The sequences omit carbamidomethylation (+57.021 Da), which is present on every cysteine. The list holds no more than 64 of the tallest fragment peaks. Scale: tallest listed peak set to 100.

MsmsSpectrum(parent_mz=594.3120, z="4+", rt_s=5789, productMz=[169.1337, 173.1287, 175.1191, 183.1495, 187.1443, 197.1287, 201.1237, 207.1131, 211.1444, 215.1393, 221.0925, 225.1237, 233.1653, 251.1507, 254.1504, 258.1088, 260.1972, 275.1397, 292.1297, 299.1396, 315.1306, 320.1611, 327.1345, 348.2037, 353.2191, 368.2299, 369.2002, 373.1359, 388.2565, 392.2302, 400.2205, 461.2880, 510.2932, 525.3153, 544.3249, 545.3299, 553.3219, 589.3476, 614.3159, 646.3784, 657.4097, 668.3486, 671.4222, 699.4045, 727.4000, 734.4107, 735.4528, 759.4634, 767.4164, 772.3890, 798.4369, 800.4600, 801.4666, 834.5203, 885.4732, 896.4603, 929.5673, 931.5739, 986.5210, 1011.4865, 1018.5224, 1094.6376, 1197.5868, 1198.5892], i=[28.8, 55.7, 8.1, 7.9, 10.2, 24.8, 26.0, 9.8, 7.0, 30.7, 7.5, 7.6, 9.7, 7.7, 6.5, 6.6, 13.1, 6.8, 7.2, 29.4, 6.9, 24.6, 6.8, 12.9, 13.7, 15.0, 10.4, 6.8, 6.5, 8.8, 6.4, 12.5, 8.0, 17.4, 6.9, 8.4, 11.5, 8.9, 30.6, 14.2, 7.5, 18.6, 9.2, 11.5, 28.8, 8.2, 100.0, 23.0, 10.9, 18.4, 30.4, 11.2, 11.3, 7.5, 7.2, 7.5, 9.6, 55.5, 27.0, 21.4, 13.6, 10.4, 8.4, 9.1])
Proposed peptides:
- HLTDKEIGVIASVDEVDAIGHR | 90%
Modified residues: none | Calculated monoisotopic mass: 2373.2288 Da | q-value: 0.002 | Source protein: Acetate kinase (ackA, Q8RED7) | Residues: 71-92 | Residues the ladder does not order: H1-L2, T3-A11, S12-V13, A18-I19, G20-H21
Ion assignments:
175.1191	y1 +R
369.2002	y3 +GH
553.3219	y5 +AI
668.3486	y6 +D
767.4164	y7 +V
896.4603	y8 +E
1011.4865	y9 +D
1197.5868	y11 +SV
251.1507	b2 +HL
1198.5892	y11+i

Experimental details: In terms of species, the sample is from Fusobacterium nucleatum subsp. nucleatum ATCC 23726. Recorded for this sample: strain: ATCC 23726; material: cells; genome: NZ_CP028109.1. Cleavage enzyme: trypsin. The measurements used Orbitrap Fusion as the mass spectrometer and HCD for fragmentation.